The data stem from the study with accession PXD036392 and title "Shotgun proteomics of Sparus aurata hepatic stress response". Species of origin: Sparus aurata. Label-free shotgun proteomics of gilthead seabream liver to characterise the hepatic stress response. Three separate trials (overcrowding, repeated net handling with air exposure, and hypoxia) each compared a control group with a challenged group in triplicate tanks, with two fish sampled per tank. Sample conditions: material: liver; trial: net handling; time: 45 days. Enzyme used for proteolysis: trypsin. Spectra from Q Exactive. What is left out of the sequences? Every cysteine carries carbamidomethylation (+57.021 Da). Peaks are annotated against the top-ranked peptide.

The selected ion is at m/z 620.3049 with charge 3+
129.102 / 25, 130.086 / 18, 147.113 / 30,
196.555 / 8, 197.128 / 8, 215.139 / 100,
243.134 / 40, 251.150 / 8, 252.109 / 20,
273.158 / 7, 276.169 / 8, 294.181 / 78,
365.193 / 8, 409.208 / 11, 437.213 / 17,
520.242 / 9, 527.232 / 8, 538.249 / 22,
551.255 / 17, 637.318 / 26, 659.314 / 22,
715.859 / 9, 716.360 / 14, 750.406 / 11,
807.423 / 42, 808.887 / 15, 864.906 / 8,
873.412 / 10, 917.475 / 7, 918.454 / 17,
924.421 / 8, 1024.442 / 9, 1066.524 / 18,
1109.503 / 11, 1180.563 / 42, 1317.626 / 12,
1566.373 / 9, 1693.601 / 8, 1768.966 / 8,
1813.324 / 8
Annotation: 147.113 is y1 +K; 294.181 is y2 +F; 409.208 is y3 +D; 538.249 is y4 +E; 637.318 is y5 +V; 750.406 is y6 +L; 807.423 is y7 +G; 1066.524 is y9 +MQ; 1180.563 is y10 +N; 1317.626 is y11 +H; 659.314 is y11++; 715.859 is y12++ +L; 808.887 is y14++ +AD; 873.412 is y15++ +E; 243.134 is b2 +LE; 924.421 is b8; 1109.503 is b10 +QG; 129.102 is y1-H2O; 130.086 is y1-NH3; 276.169 is y2-H2O; 520.242 is y4-H2O; 917.475 is y8-H2O; 918.454 is y8-NH3; 864.906 is y15-NH3++; 215.139 is a2; 251.150 is int. LH; 252.109 is int. HN; 365.193 is int. LHN; 437.213 is int. ADLH; 716.360 is y12++ isotope
Proposed peptides:
* LEADLHNMQGLVEDFK (99%)
Modifications: none | Monoisotopic mass: 1857.8931 Da | Mass error: -0.1 ppm | Cleavages seen: 14 of 15 | Precursor neutral mass: 1857.893 Da